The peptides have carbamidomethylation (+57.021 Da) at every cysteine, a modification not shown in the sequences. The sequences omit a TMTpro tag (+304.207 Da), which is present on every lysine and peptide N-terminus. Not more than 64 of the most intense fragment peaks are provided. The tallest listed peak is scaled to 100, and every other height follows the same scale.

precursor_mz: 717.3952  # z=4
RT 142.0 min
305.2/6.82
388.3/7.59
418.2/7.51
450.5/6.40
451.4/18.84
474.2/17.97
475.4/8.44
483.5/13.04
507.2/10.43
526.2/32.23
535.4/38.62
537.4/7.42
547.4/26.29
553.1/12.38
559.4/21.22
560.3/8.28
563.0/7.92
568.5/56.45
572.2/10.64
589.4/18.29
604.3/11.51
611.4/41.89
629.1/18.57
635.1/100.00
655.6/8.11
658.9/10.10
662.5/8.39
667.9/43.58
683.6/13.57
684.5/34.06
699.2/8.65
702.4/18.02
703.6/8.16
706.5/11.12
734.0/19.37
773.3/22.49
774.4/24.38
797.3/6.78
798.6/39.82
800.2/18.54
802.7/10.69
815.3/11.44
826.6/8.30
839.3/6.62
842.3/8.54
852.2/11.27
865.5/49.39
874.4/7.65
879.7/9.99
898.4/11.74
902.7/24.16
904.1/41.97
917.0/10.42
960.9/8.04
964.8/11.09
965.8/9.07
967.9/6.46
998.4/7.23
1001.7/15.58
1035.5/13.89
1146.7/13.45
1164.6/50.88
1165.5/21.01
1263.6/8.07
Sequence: LEPEAW(kyn)KHVEAVYIDIADR
Assignment confidence: good
Alternatives: none
Formula: C118[13C]14H206N28[15N]4O38 | Monoisotopic mass: 2865.5522 Da | Mass error: -0.2 ppm | Matched intensity: 47% | Cleavages seen: 12 of 18 | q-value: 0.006 | Source protein: Phosphatidylinositol transfer protein alpha isoform (PITPNA, Q00169) | Species: Homo sapiens | Observed mass: 2865.552 Da
Peak identities:
  635.1 b11+++
  568.5 b9+++
  1164.6 y10+
  865.5 y7+
  611.4 b10+++
  798.6 b15+++
  547.4 b2+
  773.3 b4+
  1165.5 y10+ isotope
  734.0 b7++
  589.4 y5+
  702.4 y6+
  474.2 y4+
  1001.7 b12++
  1035.5 y9+
  852.2 b9++
  802.7 b8++
  703.6 y6+ isotope
  1263.6 y11+
  418.2 b1+

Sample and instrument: Derived from Homo sapiens. Sample details: strain: HEK293T; material: cell lysate, soluble fraction after heating; treatment: thermal gradient 42-62 °C (PISA); fraction: 3. Enzymatic digestion was performed using trypsin. Mass spectrometer Orbitrap Eclipse, fragmentation CID. Fragment m/z values are accurate only to about 0.5.